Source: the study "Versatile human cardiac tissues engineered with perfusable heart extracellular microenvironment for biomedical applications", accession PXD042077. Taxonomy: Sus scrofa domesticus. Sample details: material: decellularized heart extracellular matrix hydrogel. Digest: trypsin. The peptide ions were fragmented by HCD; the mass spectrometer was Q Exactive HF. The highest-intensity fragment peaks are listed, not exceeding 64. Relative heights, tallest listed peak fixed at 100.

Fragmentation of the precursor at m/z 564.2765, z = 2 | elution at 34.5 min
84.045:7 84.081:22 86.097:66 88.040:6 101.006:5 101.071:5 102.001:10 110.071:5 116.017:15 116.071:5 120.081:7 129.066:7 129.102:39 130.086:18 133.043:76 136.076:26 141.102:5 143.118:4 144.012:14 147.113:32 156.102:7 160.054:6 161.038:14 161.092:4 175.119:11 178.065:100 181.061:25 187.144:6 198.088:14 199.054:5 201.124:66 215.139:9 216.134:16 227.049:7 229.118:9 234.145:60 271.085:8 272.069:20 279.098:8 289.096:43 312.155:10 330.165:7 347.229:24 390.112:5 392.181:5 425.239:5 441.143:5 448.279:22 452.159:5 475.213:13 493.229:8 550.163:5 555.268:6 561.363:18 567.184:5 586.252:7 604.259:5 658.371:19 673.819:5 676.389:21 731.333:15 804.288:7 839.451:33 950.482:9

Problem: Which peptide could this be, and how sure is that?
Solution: C(+57.02)QYDLTLSK [almost certain, 99%]

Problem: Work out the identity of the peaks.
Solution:
- 84.045: imm(Q-NH3)
- 84.081: imm(K-NH3)
- 86.097: imm(L/I)
- 88.040: imm(D)
- 101.071: imm(Q)
- 129.102: y1-H2O
- 130.086: y1-NH3
- 133.043: a1
- 136.076: imm(Y)
- 147.113: y1
- 187.144: int. LT-CO
- 201.124: int. LS
- 215.139: int. LT
- 216.134: y2-H2O
- 229.118: int. DL
- 234.145: y2
- 271.085: b2-H2O
- 272.069: b2-NH3
- 279.098: int. YD
- 289.096: b2
- 312.155: int. DLT-H2O
- 330.165: int. DLT
- 347.229: y3
- 392.181: int. YDL
- 448.279: y4
- 452.159: b3
- 493.229: int. YDLT
- 550.163: b4-NH3
- 555.268: parent-H2O++
- 561.363: y5
- 567.184: b4
- 658.371: y6-H2O
- 676.389: y6
- 839.451: y7
- 950.482: y8-NH3

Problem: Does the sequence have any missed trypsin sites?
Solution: The peptide contains none.

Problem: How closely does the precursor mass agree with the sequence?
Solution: The calculated value is m/z 564.2737, and the resulting error is +5.0 ppm.

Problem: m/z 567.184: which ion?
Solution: The ion at m/z 567.184 is b4, corresponding to the first 4 residues (CQYD), charge 1+.

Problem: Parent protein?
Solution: Titin (A0A480SN35), residues 27910 to 27918; it is shared, with other genes numbering 19.